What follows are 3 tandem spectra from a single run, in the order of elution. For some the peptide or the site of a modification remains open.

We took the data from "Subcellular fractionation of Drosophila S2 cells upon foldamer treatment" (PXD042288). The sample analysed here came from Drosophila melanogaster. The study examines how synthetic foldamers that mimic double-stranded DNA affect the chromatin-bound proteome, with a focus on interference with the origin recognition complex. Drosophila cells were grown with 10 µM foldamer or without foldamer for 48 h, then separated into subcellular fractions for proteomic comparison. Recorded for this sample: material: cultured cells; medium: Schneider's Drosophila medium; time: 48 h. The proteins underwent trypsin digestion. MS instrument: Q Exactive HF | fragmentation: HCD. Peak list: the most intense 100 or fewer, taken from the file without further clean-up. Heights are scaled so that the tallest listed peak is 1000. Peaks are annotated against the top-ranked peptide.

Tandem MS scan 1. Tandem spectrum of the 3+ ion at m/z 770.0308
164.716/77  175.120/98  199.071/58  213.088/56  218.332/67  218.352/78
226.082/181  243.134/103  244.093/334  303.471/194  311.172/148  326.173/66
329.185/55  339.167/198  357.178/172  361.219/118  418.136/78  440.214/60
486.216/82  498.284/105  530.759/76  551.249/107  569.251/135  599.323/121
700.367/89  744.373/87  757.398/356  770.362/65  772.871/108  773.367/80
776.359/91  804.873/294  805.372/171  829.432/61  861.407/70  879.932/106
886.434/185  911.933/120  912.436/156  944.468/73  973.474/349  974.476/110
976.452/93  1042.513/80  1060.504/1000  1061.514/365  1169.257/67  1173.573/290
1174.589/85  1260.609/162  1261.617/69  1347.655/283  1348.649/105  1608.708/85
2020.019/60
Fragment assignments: 175.120 (y1+); 226.082 (b2-H2O+); 243.134 (int. LE); 244.093 (b2+); 329.185 (a3+); 339.167 (b3-H2O+); 357.178 (b3+); 361.219 (y3+); 486.216 (b4+); 498.284 (y4+); 530.759 (y10++); 569.251 (b5-H2O+); 599.323 (y5+); 700.367 (y6+); 757.398 (y7+); 772.871 (y16-CH4SO++); 773.367 (y16-CH4SO++ 13C); 776.359 (y15++); 804.873 (y16++); 805.372 (y16++ 13C); 861.407 (y17++); 879.932 (y18-CH4SO++); 886.434 (y8+); 911.933 (y18++); 912.436 (y18++ 13C); 973.474 (y9+); 974.476 (y9+ 13C); 976.452 (y19++); 1060.504 (y10+); 1061.514 (y10+ 13C); 1173.573 (y11+); 1260.609 (y12+); 1261.617 (y12+ 13C); 1347.655 (y13+); 1348.649 (y13+ 13C); 1608.708 (b16+)
Rank 1: ENLETLGGM(ox)SSISSEGTTHSVR, almost certain, 99%
Modifications: oxidation on M9
Monoisotopic mass: 2307.0649 Da
Precursor error: +2.5 ppm

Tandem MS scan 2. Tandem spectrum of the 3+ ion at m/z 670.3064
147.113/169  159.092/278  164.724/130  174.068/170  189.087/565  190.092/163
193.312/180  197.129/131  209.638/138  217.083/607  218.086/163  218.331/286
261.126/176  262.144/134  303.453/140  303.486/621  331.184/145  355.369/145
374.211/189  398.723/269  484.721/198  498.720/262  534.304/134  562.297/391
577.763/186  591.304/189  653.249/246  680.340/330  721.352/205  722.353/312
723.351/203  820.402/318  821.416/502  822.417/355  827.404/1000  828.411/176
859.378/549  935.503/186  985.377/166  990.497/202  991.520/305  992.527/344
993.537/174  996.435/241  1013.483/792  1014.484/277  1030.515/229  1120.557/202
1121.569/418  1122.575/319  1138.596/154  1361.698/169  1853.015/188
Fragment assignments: 159.092 (imm. W); 498.720 (b8++); 680.340 (y5+); 827.404 (y6+); 828.411 (y6+ 13C); 859.378 (b7+); 996.435 (b8+); 1013.483 (y7+); 1014.484 (y7+ 13C)
Rank 1: ARVEC[+58.0055]QNHWFVYNER, more likely than not, 75%

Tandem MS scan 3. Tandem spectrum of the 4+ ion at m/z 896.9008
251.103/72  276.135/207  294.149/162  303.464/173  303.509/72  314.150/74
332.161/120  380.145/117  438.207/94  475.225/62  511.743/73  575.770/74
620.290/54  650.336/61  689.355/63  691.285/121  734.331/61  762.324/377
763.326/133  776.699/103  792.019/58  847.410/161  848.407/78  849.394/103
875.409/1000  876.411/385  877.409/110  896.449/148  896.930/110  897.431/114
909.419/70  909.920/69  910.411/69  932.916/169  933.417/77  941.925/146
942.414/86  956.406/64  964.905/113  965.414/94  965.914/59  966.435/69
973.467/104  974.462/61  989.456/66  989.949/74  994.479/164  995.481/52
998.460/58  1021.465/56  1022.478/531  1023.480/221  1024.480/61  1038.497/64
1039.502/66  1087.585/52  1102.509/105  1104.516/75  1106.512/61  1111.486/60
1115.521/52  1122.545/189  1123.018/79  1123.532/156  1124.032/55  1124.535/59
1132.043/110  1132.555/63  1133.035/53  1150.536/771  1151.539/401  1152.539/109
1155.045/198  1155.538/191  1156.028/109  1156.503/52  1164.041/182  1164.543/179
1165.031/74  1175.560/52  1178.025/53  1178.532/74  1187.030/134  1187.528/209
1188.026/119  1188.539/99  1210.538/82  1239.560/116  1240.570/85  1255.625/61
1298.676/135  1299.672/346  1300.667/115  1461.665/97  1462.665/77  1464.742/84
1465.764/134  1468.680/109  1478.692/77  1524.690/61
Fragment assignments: 294.149 (y2+); 620.290 (y10++); 691.285 (b5+); 973.467 (y8+); 1102.509 (y9+); 1239.560 (y10+); 1240.570 (y10+ 13C)
Rank 1: FRC[+58.0055]PESLFQPSFLGM[+15.9949]EAC[+58.0055]GIHETTYNSIM[+15.9949]K, highly likely, 90%